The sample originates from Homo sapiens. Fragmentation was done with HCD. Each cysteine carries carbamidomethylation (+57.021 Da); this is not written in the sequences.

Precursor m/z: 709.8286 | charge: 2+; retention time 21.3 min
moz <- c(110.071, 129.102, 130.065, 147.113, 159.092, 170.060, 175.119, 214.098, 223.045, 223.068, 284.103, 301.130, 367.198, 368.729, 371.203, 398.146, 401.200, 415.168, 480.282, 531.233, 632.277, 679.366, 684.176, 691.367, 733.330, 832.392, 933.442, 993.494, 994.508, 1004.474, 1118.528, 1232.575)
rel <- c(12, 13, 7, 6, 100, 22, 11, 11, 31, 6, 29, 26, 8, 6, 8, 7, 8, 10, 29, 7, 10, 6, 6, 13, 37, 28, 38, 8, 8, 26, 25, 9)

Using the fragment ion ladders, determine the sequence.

With m/z 709.8286 and charge 2+, the precursor has a neutral mass of 1417.643 Da.

y-ion series, C-terminus onward, starting at 19.018 (water plus a proton):
y1 147.113: +128.095 = K
y3 371.203: +224.090 = a gap that may be H + S (this step gives no order)
y4 531.233: +160.030 = C(+57.02)
y5 632.277: +101.044 = T
y6 733.330: +101.053 = T
y7 832.392: +99.062 = V
y8 933.442: +101.050 = T
y9 1004.474: +71.032 = A
y10 1118.528: +114.054 = N
y11 1232.575: +114.047 = N
Delta mass, final y ion to intact peptide (MH+): 186.07 = W

b series, N-terminal residue first, counted from a proton (1.007):
b2 301.130: +300.123 = a gap that may be H + Y, or N + W (this step gives no order)
b3 415.168: +114.038 = N

Reading, N- to C-terminus: WNNATVTTC[224.090]K (unresolved stretches are given as masses).

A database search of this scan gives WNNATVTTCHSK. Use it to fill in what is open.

Gap 224.090 -> HS (224.091)
Total: 1417.641 Da calculated, 1417.643 Da from the precursor.

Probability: 99%
Interpreted peaks:
110.07 H immonium
129.10 y1-H2O+
147.11 y1+
159.09 W immonium
284.10 b2-NH3+
301.13 b2+
371.20 y3+
398.15 b3-NH3+
415.17 b3+
531.23 y4+
632.28 y5+
733.33 y6+
832.39 y7+
933.44 y8+
1004.47 y9+
1118.53 y10+
1232.58 y11+